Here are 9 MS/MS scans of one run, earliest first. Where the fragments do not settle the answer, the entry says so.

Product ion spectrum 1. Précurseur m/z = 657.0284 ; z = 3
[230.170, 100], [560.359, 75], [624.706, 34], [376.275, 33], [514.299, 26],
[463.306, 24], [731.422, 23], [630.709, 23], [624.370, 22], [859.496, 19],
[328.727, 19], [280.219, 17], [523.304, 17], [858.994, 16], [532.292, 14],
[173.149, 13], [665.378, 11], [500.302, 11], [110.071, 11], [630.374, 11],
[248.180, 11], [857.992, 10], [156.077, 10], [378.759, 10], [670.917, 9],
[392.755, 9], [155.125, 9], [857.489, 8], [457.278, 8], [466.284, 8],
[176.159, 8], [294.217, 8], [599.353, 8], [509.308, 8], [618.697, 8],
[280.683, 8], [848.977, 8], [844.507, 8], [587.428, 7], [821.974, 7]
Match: [TMT6plex]-K[TMT6plex]S[Phospho]QENLGNPSK[TMT6plex], probability 99%
Modified residues: a TMT 6/10/11-plex tag on the N-terminus, a TMT 6/10/11-plex tag on K1, phosphorylation on S2 and a TMT 6/10/11-plex tag on K11 | Intensity explained: 60%
Annotation: {"230.170": "cleaved tag", "280.683": "y3++", "294.217": "b1++", "328.727": "b2-H3PO4++", "376.275": "y1", "392.755": "b3-H3PO4++", "457.278": "b4-H3PO4++", "463.306": "y2", "514.299": "b5-H3PO4++", "560.359": "y3", "587.428": "b1", "599.353": "b7-H3PO4++", "624.370": "precursor-H3PO4+++", "624.706": "precursor-H3PO4+++ isotope", "731.422": "y5", "844.507": "y6"}

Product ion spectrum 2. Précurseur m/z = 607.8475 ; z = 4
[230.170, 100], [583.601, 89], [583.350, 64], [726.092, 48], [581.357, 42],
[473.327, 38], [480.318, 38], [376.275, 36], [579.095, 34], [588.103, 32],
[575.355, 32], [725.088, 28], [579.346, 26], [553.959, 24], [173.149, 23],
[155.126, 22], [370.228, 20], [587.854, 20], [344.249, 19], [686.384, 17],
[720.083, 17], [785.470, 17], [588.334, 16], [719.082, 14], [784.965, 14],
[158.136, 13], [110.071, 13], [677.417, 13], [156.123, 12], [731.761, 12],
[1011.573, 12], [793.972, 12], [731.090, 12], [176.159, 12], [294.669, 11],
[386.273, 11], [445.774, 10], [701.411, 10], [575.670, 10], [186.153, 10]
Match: [TMT6plex]-RSDS[Phospho]ELK[TMT6plex]DEK[TMT6plex]PK[TMT6plex], probability 90%
Modified residues: a TMT 6/10/11-plex tag on the N-terminus, phosphorylation on S4, a TMT 6/10/11-plex tag on K7, a TMT 6/10/11-plex tag on K10 and a TMT 6/10/11-plex tag on K12 | Intensity explained: 42%
Annotation: {"230.170": "cleaved tag", "294.669": "b3++", "376.275": "y1", "386.273": "b1", "473.327": "y2", "480.318": "y4++", "583.350": "precursor-H3PO4++++", "583.601": "precursor-H3PO4++++ isotope", "588.334": "b3", "686.384": "b8-H3PO4++"}

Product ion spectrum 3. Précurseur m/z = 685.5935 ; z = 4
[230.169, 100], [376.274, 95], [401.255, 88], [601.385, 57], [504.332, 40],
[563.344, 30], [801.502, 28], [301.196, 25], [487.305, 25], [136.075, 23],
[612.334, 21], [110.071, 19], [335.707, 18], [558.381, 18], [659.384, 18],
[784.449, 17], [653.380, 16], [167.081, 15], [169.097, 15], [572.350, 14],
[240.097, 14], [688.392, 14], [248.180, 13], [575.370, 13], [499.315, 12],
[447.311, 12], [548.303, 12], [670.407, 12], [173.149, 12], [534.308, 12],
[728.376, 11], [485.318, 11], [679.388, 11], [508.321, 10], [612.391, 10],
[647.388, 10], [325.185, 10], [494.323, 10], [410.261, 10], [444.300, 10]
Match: [TMT6plex]-MK[TMT6plex]T[Phospho]PVQYSQQQNS[Phospho]PQK[TMT6plex], probability 98%
Modified residues: a TMT 6/10/11-plex tag on the N-terminus, a TMT 6/10/11-plex tag on K2, phosphorylation on T3, phosphorylation on S13 and a TMT 6/10/11-plex tag on K16 | Intensity explained: 70%
Annotation: {"136.075": "Imm-Y", "230.169": "cleaved tag", "301.196": "y3++", "325.185": "internal PVQ", "335.707": "y4-H3PO4++", "376.274": "y1", "401.255": "b3-H3PO4++", "487.305": "y2-NH3", "499.315": "b5-H3PO4++", "504.332": "y2", "548.303": "b5++", "563.344": "b6-H3PO4++", "601.385": "y3", "612.334": "b6++", "670.407": "y4-H3PO4", "688.392": "b8-H3PO4++", "728.376": "b8-H2O++", "784.449": "y5-H3PO4", "801.502": "b3-H3PO4"}

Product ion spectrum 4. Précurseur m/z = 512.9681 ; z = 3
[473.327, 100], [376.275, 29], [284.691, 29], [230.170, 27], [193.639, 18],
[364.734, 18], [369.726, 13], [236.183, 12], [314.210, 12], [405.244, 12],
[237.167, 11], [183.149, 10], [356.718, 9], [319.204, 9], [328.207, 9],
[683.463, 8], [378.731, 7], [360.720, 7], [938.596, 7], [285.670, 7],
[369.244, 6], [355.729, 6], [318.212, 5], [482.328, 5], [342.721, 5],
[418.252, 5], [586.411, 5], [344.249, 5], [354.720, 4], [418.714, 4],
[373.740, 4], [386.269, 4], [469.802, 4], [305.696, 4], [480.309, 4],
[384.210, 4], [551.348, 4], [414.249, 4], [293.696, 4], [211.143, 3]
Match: [TMT6plex]-RLS[Phospho]STPLPK[TMT6plex], probability 65%; or [TMT6plex]-RLSS[Phospho]TPLPK[TMT6plex], probability 30%
The peaks do not settle the modification site.
Annotation (first sequence): {"183.149": "internal PL-CO", "193.639": "b1++", "211.143": "internal PL", "230.170": "cleaved tag", "237.167": "y2++", "284.691": "b3-H3PO4++", "328.207": "b4-H3PO4++", "376.275": "y1", "378.731": "b5-H3PO4++", "386.269": "b1", "418.714": "b5-H2O++", "473.327": "y2", "480.309": "precursor-H3PO4+++", "482.328": "b2-NH3", "586.411": "y3", "683.463": "y4"}

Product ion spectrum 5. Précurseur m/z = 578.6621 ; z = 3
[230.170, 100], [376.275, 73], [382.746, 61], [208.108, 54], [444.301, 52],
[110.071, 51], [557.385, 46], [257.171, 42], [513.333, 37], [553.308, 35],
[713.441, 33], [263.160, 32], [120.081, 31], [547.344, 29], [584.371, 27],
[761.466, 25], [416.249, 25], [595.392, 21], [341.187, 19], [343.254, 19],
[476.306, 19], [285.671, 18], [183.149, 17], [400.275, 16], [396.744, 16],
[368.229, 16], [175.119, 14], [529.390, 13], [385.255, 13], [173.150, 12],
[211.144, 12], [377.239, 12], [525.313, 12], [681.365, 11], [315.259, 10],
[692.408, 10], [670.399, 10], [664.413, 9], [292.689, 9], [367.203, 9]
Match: [TMT6plex]-LTISS[Phospho]PLEAHK[TMT6plex], probability 75%; or [TMT6plex]-LTIS[Phospho]SPLEAHK[TMT6plex], probability 10%
The peaks do not settle the modification site.
Annotation (first sequence): {"110.071": "Imm-H", "230.170": "cleaved tag", "257.171": "y2++", "292.689": "y3++", "315.259": "a1", "343.254": "b1", "376.275": "y1", "444.301": "b2", "513.333": "y2", "529.390": "a3", "557.385": "b3", "584.371": "y3", "713.441": "b5-H3PO4"}

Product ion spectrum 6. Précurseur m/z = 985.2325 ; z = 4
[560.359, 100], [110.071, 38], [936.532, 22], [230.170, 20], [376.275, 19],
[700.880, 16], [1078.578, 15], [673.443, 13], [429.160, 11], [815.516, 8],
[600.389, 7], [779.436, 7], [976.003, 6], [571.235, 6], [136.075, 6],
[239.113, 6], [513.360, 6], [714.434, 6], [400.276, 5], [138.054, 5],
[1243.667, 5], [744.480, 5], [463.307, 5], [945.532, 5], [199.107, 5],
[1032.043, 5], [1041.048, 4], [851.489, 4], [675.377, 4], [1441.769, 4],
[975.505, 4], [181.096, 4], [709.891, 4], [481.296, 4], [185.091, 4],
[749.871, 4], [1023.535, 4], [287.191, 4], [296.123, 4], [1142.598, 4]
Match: [TMT6plex]-GLLSNHTGSPRS[Phospho]PSTTYLHT[Phospho]PTPSEDAAIPSK[TMT6plex], probability 40%; or [TMT6plex]-GLLSNHTGS[Phospho]PRSPSTTYLHT[Phospho]PTPSEDAAIPSK[TMT6plex], probability 15%; or [TMT6plex]-GLLSNHTGS[Phospho]PRS[Phospho]PSTTYLHTPTPSEDAAIPSK[TMT6plex], probability 5%; or another sequence or form, probability 40%
The peaks do not settle the modification site.
Annotation (first sequence): {"110.071": "Imm-H", "136.075": "Imm-Y", "181.096": "internal PT-H2O", "185.091": "internal SP", "199.107": "internal PT", "230.170": "cleaved tag", "239.113": "internal HT", "287.191": "b1", "376.275": "y1", "400.276": "b2", "429.160": "internal PSED", "463.307": "y2", "513.360": "b3", "560.359": "y3", "571.235": "internal PSEDAA", "600.389": "b4", "673.443": "y4", "675.377": "b11++", "709.891": "b12-H3PO4++", "714.434": "b5", "744.480": "y5", "749.871": "b12-H2O++", "815.516": "y6", "851.489": "b6", "1041.048": "b18-H3PO4++", "1078.578": "b9-H2O", "1243.667": "y10", "1441.769": "y12"}

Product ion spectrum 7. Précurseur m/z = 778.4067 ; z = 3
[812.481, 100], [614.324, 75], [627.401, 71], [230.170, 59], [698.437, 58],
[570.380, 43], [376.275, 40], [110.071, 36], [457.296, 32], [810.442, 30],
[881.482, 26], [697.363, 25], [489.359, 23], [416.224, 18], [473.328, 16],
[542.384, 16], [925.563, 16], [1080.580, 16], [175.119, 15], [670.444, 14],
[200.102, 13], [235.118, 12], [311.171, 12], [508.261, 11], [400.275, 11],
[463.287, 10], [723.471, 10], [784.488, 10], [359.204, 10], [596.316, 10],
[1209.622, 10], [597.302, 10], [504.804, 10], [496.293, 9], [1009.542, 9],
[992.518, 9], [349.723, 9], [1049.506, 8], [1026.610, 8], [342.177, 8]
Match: [TMT6plex]-GLGLGANLTEAQALT[Phospho]PTGPSR, probability 99%
Modified residues: a TMT 6/10/11-plex tag on the N-terminus and phosphorylation on T15 | Intensity explained: 77%
Annotation: {"175.119": "y1", "200.102": "y4-NH3++", "230.170": "cleaved tag", "342.177": "y3-NH3", "359.204": "y3", "400.275": "b2", "416.224": "y4", "457.296": "b3", "542.384": "a4", "570.380": "b4", "596.316": "y6-H2O", "597.302": "y6-NH3", "614.324": "y6", "627.401": "b5", "670.444": "a6", "697.363": "y7-H3PO4", "698.437": "b6", "784.488": "a7", "810.442": "y8-H3PO4", "812.481": "b7", "881.482": "y9-H3PO4", "925.563": "b8", "1009.542": "y10-H3PO4", "1026.610": "b9", "1080.580": "y11-H3PO4", "1209.622": "y12-H3PO4"}

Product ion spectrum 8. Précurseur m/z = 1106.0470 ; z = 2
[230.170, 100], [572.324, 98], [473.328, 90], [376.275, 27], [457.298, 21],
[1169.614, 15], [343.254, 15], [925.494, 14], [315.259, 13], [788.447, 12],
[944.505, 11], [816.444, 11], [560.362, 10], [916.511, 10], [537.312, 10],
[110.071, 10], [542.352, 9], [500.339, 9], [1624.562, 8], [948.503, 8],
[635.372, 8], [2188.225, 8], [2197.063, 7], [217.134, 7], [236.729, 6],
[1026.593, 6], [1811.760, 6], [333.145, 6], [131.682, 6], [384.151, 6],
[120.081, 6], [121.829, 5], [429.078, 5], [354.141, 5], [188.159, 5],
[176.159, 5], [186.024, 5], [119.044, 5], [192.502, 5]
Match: [TMT6plex]-LNDPFQPFPGNDS[Phospho]PK[TMT6plex], probability 99%
Modified residues: a TMT 6/10/11-plex tag on the N-terminus, phosphorylation on S13 and a TMT 6/10/11-plex tag on K15 | Intensity explained: 75%
Annotation: {"120.081": "Imm-F", "230.170": "cleaved tag", "315.259": "a1", "343.254": "b1", "376.275": "y1", "384.151": "internal PGND", "457.298": "b2", "473.328": "y2", "542.352": "y3-H3PO4", "572.324": "b3", "788.447": "a5", "816.444": "b5", "916.511": "a6", "925.494": "y7-H3PO4", "944.505": "b6", "1169.614": "y9-H3PO4"}

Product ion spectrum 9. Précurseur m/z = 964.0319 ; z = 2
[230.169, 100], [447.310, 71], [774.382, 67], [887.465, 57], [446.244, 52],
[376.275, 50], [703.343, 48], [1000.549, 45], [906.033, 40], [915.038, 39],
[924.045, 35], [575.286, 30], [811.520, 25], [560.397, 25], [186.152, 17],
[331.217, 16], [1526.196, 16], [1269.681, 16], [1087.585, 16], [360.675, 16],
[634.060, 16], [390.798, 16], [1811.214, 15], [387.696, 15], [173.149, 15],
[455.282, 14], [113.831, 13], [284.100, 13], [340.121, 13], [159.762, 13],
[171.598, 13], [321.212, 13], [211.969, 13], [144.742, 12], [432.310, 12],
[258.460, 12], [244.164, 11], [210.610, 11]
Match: [TMT6plex]-TDEQALLSS[Phospho]ILAK[TMT6plex], probability 95%; or [TMT6plex]-TDEQALLS[Phospho]SILAK[TMT6plex], probability 5%
The peaks do not settle the modification site.
Modified residues: a TMT 6/10/11-plex tag on the N-terminus, phosphorylation on S9 and a TMT 6/10/11-plex tag on K13 | Intensity explained: 62%
Annotation (first sequence): {"230.169": "cleaved tag", "331.217": "b1", "376.275": "y1", "446.244": "b2", "447.310": "y2", "560.397": "y3", "575.286": "b3", "703.343": "b4", "774.382": "b5", "887.465": "b6", "915.038": "precursor-H3PO4++", "1000.549": "b7", "1087.585": "b8", "1269.681": "b10-H3PO4"}

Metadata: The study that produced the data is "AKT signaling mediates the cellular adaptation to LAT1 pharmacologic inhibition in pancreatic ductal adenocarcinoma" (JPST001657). Species: Homo sapiens. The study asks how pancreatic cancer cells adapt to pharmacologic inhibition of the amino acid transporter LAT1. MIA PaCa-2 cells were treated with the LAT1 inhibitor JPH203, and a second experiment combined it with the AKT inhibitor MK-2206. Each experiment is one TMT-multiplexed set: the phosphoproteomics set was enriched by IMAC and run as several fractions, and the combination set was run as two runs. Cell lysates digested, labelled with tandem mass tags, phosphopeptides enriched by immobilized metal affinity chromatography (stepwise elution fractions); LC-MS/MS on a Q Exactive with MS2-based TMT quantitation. The proteins underwent trypsin digestion. Acquisition instrument: Q Exactive.